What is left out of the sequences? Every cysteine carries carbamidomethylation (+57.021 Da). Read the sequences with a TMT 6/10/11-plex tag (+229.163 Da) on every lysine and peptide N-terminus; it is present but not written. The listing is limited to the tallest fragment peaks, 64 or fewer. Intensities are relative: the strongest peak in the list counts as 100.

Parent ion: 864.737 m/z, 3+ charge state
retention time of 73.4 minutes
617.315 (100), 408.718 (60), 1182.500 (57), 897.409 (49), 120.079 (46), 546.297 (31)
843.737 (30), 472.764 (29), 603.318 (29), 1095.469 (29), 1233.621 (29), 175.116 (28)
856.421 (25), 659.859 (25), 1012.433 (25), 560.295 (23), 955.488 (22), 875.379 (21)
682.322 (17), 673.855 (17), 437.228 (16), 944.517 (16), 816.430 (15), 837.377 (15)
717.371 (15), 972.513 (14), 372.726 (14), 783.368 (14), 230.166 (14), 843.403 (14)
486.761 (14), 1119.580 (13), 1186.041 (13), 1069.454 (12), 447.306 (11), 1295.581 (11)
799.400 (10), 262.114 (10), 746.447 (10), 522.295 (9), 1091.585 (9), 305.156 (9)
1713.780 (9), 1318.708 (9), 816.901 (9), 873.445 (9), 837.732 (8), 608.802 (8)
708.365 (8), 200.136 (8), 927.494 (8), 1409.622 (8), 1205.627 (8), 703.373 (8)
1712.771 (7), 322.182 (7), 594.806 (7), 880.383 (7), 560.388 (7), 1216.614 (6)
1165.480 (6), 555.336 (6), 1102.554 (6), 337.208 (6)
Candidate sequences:
1) SVREDGVFNISM[+15.9949]DNTCSLFR - firm
Mods: oxidation on M12
Backbone bonds with an ion: 14 of 19
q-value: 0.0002
Source protein: GMP synthase [glutamine-hydrolyzing] (Gmps, Q3THK7)
Taxon: Mus musculus
Peak labels:
617.315 (100) = b9 2+, 408.718 (60) = b5 2+, 1182.500 (57) = y10-CH4SO, 897.409 (49) = y7, 120.079 (46) = imm F, 546.297 (31) = none
843.737 (30) = p-CH4SO 3+ M+1, 472.764 (29) = none, 603.318 (29) = none, 1095.469 (29) = y9-CH4SO, 1233.621 (29) = b9, 175.116 (28) = y1
856.421 (25) = b6-NH3, 659.859 (25) = none, 1012.433 (25) = y8, 560.295 (23) = b8 2+, 955.488 (22) = b7-NH3, 875.379 (21) = none
682.322 (17) = y5, 673.855 (17) = b10 2+, 437.228 (16) = b6 2+, 944.517 (16) = a7, 816.430 (15) = b5, 837.377 (15) = none
717.371 (15) = b11 2+, 972.513 (14) = b7, 372.726 (14) = none, 783.368 (14) = y6, 230.166 (14) = tag ion, 843.403 (14) = p-CH4SO 3+
486.761 (14) = b7 2+, 1119.580 (13) = b8, 1186.041 (13) = none, 1069.454 (12) = none, 447.306 (11) = none, 1295.581 (11) = y11-CH4SO
799.400 (10) = b5-NH3, 262.114 (10) = internal FN, 746.447 (10) = none, 522.295 (9) = y4, 1091.585 (9) = a8, 305.156 (9) = y2-NH3
1713.780 (9) = y15-CH4SO M+1, 1318.708 (9) = none, 816.901 (9) = none, 873.445 (9) = b6, 837.732 (8) = none, 608.802 (8) = b9-NH3 2+
708.365 (8) = b11-H2O 2+, 200.136 (8) = none, 927.494 (8) = none, 1409.622 (8) = y12-CH4SO, 1205.627 (8) = a9, 703.373 (8) = none
1712.771 (7) = y15-CH4SO, 322.182 (7) = y2, 594.806 (7) = none, 880.383 (7) = y7-NH3, 560.388 (7) = none, 1216.614 (6) = none
1165.480 (6) = none, 555.336 (6) = b3-NH3, 1102.554 (6) = b8-NH3, 337.208 (6) = none

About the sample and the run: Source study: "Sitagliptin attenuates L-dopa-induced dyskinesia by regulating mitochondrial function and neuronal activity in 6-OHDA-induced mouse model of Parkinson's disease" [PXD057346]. Sampled organism(s): Mus musculus. Conditions of this sample: run type: fraction series; material: striatum; mixed conditions: vehicle + L-dopa and sitagliptin + L-dopa; fraction: fraction 05. Protein digestion was performed with trypsin. Measured on Orbitrap Exploris 240 (HCD).